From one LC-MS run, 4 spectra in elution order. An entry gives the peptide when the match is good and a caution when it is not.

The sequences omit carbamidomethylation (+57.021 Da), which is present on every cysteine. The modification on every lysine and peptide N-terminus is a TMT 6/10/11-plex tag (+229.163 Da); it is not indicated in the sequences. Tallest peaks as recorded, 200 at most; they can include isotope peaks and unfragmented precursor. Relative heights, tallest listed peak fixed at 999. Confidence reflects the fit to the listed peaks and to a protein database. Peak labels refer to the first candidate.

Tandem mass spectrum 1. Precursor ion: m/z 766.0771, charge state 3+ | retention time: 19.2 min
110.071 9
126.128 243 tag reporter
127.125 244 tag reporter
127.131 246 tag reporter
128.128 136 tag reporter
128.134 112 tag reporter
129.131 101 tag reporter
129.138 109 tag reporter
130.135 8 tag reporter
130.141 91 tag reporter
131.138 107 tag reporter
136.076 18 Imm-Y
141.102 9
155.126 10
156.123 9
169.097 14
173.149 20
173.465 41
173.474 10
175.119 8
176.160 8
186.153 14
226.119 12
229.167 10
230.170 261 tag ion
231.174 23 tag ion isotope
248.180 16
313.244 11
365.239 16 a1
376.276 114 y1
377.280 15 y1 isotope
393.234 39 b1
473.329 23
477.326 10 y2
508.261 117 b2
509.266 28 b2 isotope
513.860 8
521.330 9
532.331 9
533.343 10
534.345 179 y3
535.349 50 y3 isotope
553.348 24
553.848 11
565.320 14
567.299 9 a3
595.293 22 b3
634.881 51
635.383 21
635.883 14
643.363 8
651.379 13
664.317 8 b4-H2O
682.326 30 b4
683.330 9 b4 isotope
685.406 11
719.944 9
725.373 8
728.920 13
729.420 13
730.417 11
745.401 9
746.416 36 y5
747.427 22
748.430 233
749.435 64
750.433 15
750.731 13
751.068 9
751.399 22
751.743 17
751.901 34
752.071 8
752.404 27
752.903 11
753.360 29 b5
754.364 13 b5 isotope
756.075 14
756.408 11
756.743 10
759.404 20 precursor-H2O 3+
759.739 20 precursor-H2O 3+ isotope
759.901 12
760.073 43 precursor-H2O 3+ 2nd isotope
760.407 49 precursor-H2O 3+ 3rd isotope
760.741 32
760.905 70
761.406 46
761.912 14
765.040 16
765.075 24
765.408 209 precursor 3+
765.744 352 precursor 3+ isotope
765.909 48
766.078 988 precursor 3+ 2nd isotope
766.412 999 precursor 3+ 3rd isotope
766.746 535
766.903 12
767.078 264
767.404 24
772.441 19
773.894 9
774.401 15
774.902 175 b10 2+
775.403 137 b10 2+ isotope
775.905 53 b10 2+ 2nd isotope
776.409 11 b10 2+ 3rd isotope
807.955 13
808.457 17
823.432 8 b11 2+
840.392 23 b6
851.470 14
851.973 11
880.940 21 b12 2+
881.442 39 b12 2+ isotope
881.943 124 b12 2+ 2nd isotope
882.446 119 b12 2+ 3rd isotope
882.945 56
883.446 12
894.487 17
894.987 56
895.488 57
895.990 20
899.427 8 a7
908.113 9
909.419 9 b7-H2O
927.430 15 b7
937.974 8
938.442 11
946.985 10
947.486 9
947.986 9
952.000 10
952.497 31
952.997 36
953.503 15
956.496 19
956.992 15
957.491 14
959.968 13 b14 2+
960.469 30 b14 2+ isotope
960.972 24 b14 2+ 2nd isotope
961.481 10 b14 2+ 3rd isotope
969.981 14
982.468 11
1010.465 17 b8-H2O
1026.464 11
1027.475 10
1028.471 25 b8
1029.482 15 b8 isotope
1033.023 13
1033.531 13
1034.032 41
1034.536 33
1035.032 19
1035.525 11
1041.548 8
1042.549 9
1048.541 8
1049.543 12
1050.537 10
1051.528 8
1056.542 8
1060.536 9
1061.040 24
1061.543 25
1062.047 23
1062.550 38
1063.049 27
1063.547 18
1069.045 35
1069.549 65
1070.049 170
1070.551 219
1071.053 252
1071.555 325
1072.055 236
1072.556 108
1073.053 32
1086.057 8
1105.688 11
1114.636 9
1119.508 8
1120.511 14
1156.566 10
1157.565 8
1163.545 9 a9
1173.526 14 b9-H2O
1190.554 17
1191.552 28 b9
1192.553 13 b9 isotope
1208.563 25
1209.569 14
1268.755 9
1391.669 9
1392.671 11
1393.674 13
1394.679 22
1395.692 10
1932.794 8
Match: YDSSASSTYKPN(deam)GTK as its M+2 isotope - 90%
Elemental formula: C92[13C]12H163N20[15N]3O34
Source protein: Aspartic-type endopeptidase-like protein (CTHT_0016370, G0S288)

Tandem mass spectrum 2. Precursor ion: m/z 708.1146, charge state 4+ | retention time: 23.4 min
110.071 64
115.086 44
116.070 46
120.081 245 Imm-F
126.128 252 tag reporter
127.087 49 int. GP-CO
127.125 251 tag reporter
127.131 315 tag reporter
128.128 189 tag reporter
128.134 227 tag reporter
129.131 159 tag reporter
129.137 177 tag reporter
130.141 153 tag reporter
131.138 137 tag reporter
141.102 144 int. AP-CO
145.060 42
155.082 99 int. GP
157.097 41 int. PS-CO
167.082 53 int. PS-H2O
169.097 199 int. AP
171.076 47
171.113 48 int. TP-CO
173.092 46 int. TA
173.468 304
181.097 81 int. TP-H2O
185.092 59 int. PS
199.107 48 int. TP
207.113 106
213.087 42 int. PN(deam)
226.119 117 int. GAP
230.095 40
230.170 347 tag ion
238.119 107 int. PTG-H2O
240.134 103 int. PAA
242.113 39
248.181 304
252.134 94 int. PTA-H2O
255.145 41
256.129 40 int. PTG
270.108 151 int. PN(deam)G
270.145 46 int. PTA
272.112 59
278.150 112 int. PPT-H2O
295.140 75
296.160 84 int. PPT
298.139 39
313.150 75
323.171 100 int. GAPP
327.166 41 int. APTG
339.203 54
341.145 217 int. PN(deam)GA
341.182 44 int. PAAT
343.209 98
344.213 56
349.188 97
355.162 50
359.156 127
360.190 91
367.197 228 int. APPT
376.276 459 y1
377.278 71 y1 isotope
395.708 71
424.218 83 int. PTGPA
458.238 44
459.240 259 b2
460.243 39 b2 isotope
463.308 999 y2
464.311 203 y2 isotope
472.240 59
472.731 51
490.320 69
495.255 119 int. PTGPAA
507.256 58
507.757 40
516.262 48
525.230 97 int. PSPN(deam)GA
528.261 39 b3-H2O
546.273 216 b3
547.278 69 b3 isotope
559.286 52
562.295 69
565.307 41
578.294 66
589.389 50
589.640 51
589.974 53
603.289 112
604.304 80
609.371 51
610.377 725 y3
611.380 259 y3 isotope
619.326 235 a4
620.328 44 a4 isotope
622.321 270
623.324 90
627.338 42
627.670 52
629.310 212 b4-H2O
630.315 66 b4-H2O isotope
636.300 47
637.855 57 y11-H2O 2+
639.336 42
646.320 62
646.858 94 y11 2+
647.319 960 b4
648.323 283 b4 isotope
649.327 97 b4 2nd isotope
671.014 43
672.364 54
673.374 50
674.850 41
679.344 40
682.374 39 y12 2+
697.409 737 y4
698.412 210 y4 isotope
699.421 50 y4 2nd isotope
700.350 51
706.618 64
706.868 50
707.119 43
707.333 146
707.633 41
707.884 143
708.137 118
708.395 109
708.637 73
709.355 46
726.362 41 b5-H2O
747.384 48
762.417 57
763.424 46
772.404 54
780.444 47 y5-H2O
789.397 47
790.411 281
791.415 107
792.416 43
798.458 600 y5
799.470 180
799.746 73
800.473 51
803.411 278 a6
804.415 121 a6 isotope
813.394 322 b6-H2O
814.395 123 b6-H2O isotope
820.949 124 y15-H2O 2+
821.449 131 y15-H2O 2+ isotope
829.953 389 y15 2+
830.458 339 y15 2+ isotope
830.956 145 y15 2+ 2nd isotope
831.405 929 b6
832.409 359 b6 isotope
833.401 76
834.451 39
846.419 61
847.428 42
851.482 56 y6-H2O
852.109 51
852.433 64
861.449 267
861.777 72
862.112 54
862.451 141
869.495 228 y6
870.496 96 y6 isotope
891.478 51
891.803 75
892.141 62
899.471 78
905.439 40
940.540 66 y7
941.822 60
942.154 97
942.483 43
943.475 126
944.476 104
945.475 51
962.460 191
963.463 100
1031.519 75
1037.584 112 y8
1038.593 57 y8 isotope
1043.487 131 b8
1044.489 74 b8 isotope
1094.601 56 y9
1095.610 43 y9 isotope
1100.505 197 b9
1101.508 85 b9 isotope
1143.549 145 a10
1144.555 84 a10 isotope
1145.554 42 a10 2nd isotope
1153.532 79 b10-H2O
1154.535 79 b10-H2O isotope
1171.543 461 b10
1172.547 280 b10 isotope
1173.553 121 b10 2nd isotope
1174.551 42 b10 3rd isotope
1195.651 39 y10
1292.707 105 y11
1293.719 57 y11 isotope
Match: NDSTPSPN(deam)GAPPTAPTGPAATSFSK - 90%
Elemental formula: C117[13C]8H195N29[15N]2O43
Source protein: RRM domain-containing protein (CTHT_0071590, G0SFP4)

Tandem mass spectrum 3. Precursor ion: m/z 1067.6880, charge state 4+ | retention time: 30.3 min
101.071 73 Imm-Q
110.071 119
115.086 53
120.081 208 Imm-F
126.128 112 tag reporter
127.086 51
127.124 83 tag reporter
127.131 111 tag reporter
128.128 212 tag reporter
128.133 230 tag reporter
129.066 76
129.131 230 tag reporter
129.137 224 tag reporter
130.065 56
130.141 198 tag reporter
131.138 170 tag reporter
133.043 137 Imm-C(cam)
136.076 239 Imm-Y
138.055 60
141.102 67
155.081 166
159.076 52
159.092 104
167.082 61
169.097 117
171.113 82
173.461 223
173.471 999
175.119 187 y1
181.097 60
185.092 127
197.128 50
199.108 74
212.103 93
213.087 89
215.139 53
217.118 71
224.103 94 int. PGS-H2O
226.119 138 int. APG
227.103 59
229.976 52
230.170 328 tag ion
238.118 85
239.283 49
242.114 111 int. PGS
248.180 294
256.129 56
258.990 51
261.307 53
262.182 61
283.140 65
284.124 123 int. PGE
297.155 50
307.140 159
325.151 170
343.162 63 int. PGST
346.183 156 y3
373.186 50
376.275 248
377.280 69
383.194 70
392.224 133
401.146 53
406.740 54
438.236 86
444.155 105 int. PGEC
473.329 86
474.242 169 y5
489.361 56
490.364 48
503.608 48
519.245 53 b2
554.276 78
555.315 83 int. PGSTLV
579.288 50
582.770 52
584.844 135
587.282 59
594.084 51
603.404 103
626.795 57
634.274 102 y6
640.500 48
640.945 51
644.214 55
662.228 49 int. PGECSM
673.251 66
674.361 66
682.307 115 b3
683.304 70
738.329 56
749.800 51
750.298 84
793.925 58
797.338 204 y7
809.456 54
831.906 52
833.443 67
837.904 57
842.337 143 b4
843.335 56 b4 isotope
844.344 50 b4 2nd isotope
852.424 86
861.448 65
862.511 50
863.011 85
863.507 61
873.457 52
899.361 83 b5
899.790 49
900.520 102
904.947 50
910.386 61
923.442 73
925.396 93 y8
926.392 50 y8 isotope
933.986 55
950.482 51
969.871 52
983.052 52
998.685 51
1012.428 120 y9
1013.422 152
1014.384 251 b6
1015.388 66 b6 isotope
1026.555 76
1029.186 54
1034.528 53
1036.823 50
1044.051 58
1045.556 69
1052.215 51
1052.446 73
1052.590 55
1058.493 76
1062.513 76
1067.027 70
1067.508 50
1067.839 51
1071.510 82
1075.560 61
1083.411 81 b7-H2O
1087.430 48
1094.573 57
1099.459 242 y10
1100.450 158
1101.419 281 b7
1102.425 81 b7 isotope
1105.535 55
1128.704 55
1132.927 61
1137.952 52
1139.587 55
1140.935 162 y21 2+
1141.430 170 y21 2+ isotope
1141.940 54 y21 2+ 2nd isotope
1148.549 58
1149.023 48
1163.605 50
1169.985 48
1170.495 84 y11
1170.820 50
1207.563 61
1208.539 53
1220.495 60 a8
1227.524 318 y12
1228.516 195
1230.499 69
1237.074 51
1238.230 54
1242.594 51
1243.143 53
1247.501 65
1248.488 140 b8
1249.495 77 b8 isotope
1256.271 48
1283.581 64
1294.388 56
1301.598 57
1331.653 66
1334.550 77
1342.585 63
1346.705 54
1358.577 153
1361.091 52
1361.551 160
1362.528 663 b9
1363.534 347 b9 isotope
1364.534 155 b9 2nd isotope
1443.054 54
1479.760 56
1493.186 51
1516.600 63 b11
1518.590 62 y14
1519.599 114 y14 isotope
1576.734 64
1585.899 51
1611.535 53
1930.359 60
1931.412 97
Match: ECYCGN(deam)SFNPGSTLVAPGECSMTCMGASSQYCGAGNR - 98%
Elemental formula: C168[13C]4H264N49[15N]O63S7
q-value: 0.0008
Source protein: Glyoxal oxidase-like protein (CTHT_0053960, G0SBL0)

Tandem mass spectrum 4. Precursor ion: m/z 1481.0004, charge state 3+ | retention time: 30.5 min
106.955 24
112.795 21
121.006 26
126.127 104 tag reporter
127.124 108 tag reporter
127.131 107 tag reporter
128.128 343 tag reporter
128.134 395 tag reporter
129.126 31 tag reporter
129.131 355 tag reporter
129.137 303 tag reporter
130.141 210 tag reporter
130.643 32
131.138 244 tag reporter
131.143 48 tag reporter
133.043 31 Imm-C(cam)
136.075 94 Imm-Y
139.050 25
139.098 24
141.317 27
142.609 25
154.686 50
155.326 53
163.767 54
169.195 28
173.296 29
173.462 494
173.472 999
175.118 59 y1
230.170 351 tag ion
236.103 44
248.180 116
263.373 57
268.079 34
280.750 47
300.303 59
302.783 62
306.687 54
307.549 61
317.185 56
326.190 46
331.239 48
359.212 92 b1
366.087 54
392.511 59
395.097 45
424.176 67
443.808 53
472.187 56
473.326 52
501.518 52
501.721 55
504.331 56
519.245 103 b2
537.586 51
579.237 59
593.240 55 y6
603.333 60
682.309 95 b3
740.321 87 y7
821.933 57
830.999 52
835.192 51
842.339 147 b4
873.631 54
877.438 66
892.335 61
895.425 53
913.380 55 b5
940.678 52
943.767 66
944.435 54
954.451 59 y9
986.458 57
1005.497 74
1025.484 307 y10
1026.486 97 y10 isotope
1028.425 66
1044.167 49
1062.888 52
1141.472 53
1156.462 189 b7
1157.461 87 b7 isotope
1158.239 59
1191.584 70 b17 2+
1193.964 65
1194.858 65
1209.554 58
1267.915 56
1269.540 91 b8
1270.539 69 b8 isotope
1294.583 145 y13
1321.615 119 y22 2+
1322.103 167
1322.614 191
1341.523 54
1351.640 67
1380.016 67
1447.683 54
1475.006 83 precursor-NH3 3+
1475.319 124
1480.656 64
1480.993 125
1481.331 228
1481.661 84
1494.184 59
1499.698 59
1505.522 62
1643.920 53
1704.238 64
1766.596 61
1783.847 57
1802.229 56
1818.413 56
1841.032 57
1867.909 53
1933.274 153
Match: ECYCANEISSGQAVPEKECAMLCPGDATLFCGGGSR as its M+1 isotope - 70%; else ECYCANEISSGQ(deam)AVPEKECAMLCPGDATLFCGGGSR - 20%
Either deamidation, or the instrument picked a heavier isotope.
Source protein: WSC domain-containing protein (CTHT_0040230, G0S8T1)

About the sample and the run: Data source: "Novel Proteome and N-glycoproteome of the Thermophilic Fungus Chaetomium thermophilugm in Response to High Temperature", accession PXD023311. Organism(s): Thermochaetoides thermophila. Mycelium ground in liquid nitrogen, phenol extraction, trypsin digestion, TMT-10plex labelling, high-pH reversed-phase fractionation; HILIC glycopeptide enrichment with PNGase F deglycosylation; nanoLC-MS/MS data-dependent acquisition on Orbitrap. Recorded for this sample: strain: CGMCC 3.17990; material: mycelium; medium: CCM medium; time: 3 days growth; temperature: 30, 50 and 55 °C mixed in one TMT set; fraction: 1. The proteins had been digested by trypsin. MS/MS on Q Exactive Plus, fragmentation by HCD.